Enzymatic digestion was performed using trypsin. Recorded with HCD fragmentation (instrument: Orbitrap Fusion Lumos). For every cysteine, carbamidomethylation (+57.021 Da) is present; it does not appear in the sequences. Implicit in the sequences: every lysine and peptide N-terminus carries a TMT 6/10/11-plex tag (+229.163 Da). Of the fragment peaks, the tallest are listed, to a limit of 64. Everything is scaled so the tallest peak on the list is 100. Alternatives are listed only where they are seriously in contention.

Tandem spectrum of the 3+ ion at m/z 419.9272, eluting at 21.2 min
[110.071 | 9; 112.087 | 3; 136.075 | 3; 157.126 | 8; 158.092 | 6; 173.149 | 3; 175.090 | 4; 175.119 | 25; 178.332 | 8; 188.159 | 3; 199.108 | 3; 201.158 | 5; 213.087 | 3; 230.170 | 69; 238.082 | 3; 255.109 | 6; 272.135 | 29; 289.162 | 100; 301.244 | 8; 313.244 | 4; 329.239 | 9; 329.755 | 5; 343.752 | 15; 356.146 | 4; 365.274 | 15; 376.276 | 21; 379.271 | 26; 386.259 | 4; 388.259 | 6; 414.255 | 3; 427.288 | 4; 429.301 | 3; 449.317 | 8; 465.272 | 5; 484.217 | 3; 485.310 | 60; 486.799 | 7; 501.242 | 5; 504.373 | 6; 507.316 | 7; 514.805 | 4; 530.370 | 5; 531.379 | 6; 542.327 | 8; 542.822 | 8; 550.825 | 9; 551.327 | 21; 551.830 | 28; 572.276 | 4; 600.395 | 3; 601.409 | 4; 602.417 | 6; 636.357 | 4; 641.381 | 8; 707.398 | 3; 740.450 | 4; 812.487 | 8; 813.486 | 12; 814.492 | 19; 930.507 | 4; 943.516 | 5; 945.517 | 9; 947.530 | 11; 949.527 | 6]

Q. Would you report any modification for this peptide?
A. None to report.

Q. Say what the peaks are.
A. 175.119 y1 +R, 289.162 y2 +N, 501.242 y4 +PD, 572.276 y5 +A, 465.272 y6^2+ +K, 329.239 b1 +V, 343.752 b2^2+ +K, 379.271 b3^2+ +A, 485.310 b5^2+ +PD, 542.327 b6^2+ +N, 158.092 y1-NH3, 272.135 y2-NH3, 484.217 y4-NH3, 301.244 a1, 414.255 prec-NH3^3+, 213.087 internal PD, 429.301 internal KA, 641.381 internal KAPD, 112.087 imm. R-NH3, 230.170 cleaved tag

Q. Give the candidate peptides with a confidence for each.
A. VKAPDNR
ID confidence: 95%

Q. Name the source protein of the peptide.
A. Dolichyl-diphosphooligosaccharide--protein glycosyltransferase subunit STT3B (STT3B, Q8TCJ2), residues 772 to 778.

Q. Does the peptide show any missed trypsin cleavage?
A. After K2; 1 in total.